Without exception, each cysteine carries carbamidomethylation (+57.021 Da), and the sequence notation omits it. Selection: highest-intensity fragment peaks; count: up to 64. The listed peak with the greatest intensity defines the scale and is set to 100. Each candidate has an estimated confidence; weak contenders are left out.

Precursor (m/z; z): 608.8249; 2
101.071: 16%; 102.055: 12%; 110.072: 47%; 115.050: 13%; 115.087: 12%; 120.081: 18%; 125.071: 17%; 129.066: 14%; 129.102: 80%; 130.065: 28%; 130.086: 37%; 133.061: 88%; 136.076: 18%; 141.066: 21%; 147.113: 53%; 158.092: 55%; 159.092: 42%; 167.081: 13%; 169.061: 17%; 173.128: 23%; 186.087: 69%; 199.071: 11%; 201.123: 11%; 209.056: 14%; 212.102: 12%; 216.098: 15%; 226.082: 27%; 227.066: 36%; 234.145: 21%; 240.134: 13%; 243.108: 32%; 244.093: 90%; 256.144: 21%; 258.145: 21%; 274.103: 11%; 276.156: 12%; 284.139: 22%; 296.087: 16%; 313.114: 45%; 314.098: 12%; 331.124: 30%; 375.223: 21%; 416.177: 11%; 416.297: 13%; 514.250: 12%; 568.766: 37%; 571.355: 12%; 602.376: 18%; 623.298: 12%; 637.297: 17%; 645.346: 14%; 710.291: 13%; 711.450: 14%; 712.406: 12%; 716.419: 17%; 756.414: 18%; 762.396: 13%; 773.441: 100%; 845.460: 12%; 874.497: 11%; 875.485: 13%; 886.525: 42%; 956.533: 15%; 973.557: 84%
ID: DQSLGNWRIK
Reliability: 0.99
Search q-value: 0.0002
Order taken from the database: D1-Q2, R8-I9
Annotation:
* 147.113 = y1+
* 416.297 = y3+
* 602.376 = y4+
* 716.419 = y5+
* 773.441 = y6+
* 886.525 = y7+
* 973.557 = y8+
* 244.093 = b2+
* 331.124 = b3+
* 129.102 = y1-H2O+
* 130.086 = y1-NH3+
* 756.414 = y6-NH3+
* 956.533 = y8-NH3+
* 226.082 = b2-H2O+
* 227.066 = b2-NH3+
* 313.114 = b3-H2O+
* 314.098 = b3-NH3+
* 216.098 = a2+
* 173.128 = int. SL-CO
* 201.123 = int. SL
* 240.134 = int. SLG-H2O
* 258.145 = int. SLG
* 514.250 = int. GNWR
* 101.071 = immonium Q
* 159.092 = immonium W

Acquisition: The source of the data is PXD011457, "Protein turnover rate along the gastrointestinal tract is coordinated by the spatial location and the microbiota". Sample from Mus musculus. Experimental condition: fraction: SAX fraction pH 11. Proteolysis was carried out with trypsin. The fragments were produced by HCD.